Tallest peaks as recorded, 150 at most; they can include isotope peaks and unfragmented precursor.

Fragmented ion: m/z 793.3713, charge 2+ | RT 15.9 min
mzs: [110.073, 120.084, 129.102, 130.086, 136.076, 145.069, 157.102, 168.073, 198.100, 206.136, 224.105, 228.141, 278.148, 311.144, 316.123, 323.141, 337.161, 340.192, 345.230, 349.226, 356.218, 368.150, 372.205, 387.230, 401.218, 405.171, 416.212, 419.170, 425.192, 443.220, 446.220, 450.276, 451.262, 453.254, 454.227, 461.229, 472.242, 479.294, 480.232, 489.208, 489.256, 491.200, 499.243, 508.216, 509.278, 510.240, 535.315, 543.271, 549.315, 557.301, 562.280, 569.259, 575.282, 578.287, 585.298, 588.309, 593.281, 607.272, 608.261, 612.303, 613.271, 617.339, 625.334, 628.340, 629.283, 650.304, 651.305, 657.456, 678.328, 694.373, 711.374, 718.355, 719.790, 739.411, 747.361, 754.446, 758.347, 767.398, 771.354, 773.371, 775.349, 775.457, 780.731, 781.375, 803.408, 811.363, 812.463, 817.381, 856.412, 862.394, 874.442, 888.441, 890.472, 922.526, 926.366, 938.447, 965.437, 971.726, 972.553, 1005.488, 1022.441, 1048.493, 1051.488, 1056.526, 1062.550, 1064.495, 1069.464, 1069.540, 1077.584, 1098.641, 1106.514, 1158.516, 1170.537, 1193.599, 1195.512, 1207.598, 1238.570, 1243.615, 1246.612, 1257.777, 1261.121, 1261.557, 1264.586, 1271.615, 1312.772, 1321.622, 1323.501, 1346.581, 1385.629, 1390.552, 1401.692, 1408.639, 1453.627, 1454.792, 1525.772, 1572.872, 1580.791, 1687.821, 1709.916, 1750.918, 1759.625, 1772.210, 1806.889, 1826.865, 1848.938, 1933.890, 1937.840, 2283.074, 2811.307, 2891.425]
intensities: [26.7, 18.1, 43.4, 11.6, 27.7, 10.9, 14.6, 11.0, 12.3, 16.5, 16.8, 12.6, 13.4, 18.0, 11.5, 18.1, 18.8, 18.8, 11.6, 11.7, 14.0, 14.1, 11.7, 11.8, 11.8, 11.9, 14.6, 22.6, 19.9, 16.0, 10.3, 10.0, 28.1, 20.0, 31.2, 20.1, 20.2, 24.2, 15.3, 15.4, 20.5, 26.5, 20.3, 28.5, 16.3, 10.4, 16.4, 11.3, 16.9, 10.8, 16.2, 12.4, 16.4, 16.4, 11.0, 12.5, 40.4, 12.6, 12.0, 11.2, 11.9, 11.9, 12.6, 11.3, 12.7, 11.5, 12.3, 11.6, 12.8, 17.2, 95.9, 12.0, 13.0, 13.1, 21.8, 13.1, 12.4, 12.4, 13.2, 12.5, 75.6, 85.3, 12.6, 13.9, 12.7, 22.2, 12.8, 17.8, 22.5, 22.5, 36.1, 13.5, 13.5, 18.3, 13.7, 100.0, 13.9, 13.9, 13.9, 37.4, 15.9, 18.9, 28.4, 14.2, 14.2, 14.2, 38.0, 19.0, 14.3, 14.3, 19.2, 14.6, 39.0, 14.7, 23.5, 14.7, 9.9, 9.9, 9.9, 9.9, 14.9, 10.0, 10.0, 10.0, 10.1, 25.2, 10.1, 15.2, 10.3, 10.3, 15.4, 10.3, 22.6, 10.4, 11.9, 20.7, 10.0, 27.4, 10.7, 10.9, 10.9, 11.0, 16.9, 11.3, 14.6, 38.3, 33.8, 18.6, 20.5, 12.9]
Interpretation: LSGGTTMYPGIADRM[+15.9949]
Probability: 0.99
Molecular formula: C66H108N18O23S2
Monoisotopic mass: 1584.7276 Da
Share of listed intensity explained: 22%
Bonds covered: 9 of 14
Observed mass: 1584.728 Da
Order not fixed by the main ion series: L1-S2, G3-T5, A12-D13, R14-M15
Identified fragments: 136.076 -> immonium Y, 416.212 -> b5, 419.170 -> y3-H2O, 491.200 -> y4-NH3, 499.243 -> b6-H2O, 508.216 -> y4, 557.301 -> y5-CH4SO, 678.328 -> y6, 711.374 -> y7-CH4SO, 758.347 -> y7-NH3, 811.363 -> b8, 874.442 -> y8-CH4SO, 938.447 -> y8, 965.437 -> b10, 1051.488 -> y9-H2O, 1069.464 -> y9, 1170.537 -> y10, 1264.586 -> b13, 1321.622 -> y13-CH4SO, 1385.629 -> y13, 1408.639 -> y14-CH4SO

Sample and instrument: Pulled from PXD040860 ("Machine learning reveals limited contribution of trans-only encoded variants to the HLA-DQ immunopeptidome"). The material is from Homo sapiens. Experimental condition: run type: fraction series; strain: IHW09052; material: HLA-homozygous B lymphoblastoid cells; medium: RPMI with 15% fetal bovine serum and sodium pyruvate; extract: HLA-DQ-bound peptides (SPVL3 antibody affinity eluate); fraction: RP-HPLC fraction 22. The peptides under study were measured in the absence of a protease digestion step. Analysis was carried out on TripleTOF 5600.